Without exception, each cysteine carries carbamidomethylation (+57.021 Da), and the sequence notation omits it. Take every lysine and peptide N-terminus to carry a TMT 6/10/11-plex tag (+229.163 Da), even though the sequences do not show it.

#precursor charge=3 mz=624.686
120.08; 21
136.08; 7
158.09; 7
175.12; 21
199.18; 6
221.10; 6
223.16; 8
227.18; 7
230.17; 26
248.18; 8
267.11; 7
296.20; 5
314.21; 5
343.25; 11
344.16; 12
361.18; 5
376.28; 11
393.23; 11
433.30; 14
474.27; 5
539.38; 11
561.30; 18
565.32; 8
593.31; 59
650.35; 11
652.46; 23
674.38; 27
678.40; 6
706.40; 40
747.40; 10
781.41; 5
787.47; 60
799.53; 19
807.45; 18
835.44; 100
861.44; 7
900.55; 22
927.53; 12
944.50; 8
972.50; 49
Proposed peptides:
  YAELEHILISLGER (near certain, 99%)
Mods: only the fixed ones | Chemical formula: C82[13C]4H139N20[15N]O25 | Calculated mass: 1871.0356 Da | Residues whose order the peaks leave open: A2-E3, G12-E13
Fragment ions:
175.12 → y_1+
361.18 → y_3+
474.27 → y_4+
561.30 → y_5+
674.38 → y_6+
787.47 → y_7+
900.55 → y_8+
393.23 → b_1+
593.31 → b_3+
706.40 → b_4+
835.44 → b_5+
972.50 → b_6+
158.09 → y_1-NH3+
344.16 → y_3-NH3+
565.32 → a_3+
678.40 → a_4+
807.45 → a_5+
944.50 → a_6+
199.18 → internal-IL-CO
227.18 → internal-IL
267.11 → internal-EH
296.20 → internal-LIS-H2O
314.21 → internal-LIS
136.08 → Imm-Y
230.17 → whole tag

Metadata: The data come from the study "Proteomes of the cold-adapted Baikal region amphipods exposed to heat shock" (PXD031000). The sample: organism: Eulimnogammarus verrucosus; material: whole body; mixed conditions: heat shock (24.6 °C, 24 h), control 6 °C before and after exposition, pooled reference. The protease here was trypsin. Instrument: Q Exactive. Fragments with a clear isotope pattern were recalculated as singly charged ions.